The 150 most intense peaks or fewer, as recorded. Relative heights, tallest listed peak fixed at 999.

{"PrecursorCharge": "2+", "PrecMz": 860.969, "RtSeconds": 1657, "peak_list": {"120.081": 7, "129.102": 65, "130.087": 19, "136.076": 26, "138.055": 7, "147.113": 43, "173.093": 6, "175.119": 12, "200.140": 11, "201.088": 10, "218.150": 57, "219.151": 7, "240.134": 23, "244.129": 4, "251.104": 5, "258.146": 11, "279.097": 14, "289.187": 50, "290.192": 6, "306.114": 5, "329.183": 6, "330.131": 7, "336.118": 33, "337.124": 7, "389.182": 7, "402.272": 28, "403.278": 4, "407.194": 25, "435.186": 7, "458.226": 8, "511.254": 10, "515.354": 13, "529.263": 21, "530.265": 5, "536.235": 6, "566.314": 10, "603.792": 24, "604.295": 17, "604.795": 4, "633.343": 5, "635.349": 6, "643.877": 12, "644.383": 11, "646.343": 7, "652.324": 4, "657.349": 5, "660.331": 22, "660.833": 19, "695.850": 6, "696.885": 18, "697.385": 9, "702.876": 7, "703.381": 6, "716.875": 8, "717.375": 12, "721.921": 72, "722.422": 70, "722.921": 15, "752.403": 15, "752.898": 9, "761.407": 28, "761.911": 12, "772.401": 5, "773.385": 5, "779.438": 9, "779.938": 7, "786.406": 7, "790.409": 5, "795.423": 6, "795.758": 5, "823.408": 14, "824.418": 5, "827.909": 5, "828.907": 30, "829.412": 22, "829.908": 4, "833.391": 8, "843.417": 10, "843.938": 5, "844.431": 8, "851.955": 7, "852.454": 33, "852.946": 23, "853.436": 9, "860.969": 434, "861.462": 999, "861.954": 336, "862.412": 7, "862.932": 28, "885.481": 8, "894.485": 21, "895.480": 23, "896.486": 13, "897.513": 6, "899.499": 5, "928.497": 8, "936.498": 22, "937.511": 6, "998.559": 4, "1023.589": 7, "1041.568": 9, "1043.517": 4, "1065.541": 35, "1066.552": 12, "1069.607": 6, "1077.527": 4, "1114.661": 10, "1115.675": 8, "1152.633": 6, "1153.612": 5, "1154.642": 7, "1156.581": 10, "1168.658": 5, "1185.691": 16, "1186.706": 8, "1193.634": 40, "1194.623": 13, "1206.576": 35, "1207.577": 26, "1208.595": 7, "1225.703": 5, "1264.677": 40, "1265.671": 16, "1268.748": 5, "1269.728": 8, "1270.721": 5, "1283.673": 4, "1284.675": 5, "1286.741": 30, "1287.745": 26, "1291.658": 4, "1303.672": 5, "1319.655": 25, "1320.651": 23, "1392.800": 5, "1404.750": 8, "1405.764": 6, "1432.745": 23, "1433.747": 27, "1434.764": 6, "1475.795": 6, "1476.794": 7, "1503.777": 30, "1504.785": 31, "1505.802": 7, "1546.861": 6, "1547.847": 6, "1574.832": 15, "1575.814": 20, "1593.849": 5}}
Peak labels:
y1 +K	147.113
y2 +A	218.150
y3 +A	289.187
y4 +L	402.272
y5 +I	515.354
y10	1114.661
y11 +A	1185.691
y12 +T	1286.741
y12^2	643.877
y14^2 +GV	721.921
y15^2 +D	779.438
b2 +YD	279.097
b3 +G	336.118
b4 +V	435.186
b5 +T	536.235
b10	1077.527
b11 +E	1206.576
b11^2	603.792
b12 +I	1319.655
b12^2	660.331
b13 +L	1432.745
b13^2	716.875
b14 +A	1503.777
b14^2	752.403
b15 +A	1574.832
y1-H2O	129.102
y1-NH3	130.087
y2-H2O	200.140
y11-NH3	1168.658
y12-H2O	1268.748
y12-NH3	1269.728
a2	251.104
a4	407.194
a12	1291.658
a13	1404.750
a14	1475.795
parent-H2O^2	851.955
parent-NH3^2	852.454
parent^2	860.969
internal TA	173.093
internal GVT-H2O	240.134
internal GVT	258.146
internal GVTA	329.183
imm(Y)	136.076
y2 iso1	219.151
y3 iso1	290.192
b3 iso1	337.124
y4 iso1	403.278
b11^2 iso1	604.295
b11^2 iso2	604.795
y12^2 iso1	644.383
b12^2 iso1	660.833
b13^2 iso1	717.375
y14^2 iso1	722.422
y14^2 iso2	722.921
b14^2 iso1	752.898
y15^2 iso1	779.938
b11 iso1	1207.577
y12-NH3 iso1	1270.721
y12 iso1	1287.745
b12 iso1	1320.651
a13 iso1	1405.764
b13 iso1	1433.747
a14 iso1	1476.794
b14 iso1	1504.785
Leading candidate: YDGVTASNRLEILAAK (99%)
PTMs: none
Monoisotopic mass: 1719.9155 Da
Explained intensity: 43%
Bonds covered: 12 of 15
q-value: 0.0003
From protein: Ribosomal subunit interface protein (Celly_2921, F0RC74)
Location: 7-22
Species: Cellulophaga lytica
Observed mass: 1719.923 Da
Specificity: one end was not made by the enzyme
Order not fixed by the main ion series: S7-L10

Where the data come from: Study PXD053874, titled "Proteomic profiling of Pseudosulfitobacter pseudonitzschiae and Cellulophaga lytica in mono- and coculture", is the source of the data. The study's record names Cellulophaga lytica and Pseudosulfitobacter pseudonitzschiae. Experimental condition: material: cells from agar colonies; medium: RMAR agar (1.2% agar). Digestion enzyme: trypsin. Fragmentation: HCD; instrument: Orbitrap Exploris 480.